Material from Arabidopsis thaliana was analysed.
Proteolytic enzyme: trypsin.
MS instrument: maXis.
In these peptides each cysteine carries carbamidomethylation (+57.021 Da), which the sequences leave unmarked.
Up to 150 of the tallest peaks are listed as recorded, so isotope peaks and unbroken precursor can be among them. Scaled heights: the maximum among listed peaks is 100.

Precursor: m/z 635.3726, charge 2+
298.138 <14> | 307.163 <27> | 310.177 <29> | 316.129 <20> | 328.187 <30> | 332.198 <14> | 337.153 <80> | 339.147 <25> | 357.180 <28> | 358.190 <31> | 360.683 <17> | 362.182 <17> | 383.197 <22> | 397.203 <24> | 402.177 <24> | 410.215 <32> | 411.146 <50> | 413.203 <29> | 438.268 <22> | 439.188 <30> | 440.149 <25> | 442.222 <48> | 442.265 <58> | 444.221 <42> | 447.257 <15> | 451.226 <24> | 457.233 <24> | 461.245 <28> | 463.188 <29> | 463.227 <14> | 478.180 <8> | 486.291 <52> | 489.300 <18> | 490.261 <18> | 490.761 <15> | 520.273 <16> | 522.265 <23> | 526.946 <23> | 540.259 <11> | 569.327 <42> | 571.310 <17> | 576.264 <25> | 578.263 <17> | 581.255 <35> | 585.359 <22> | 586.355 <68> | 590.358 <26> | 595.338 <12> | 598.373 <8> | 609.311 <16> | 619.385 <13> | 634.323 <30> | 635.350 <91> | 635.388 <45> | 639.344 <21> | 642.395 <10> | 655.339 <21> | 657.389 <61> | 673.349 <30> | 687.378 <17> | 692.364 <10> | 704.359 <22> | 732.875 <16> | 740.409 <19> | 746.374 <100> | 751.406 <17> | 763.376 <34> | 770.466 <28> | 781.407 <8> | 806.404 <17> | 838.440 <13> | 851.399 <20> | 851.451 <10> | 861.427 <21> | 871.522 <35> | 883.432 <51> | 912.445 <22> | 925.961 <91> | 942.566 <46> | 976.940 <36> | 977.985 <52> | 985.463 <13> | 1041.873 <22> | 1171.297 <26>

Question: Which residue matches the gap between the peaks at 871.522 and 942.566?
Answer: For a gap of 71.044, the match is alanine (A), with residue mass 71.037.

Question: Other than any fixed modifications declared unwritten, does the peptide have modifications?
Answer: Negative.

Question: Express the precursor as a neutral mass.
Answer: The calculation (m/z − 1.00728) × 2 returns 1268.731 Da.

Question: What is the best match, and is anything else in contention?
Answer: DLVATLAPLQTK (firm)

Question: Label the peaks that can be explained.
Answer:
310.177 b3-H2O
328.187 b3
489.300 y4
569.327 y5-NH3
586.355 y5
595.338 b6-H2O
657.389 y6
770.466 y7
871.522 y8
942.566 y9

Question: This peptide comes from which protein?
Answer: Serine/threonine-protein kinase BSK1 (BSK1, Q944A7), residues 322 to 333; it is shared, with other genes numbering 2.

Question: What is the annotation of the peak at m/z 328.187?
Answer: You are looking at b3 at m/z 328.187, which corresponds to the first 3 residues (DLV), charge 1+.

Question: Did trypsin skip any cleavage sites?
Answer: The peptide contains none.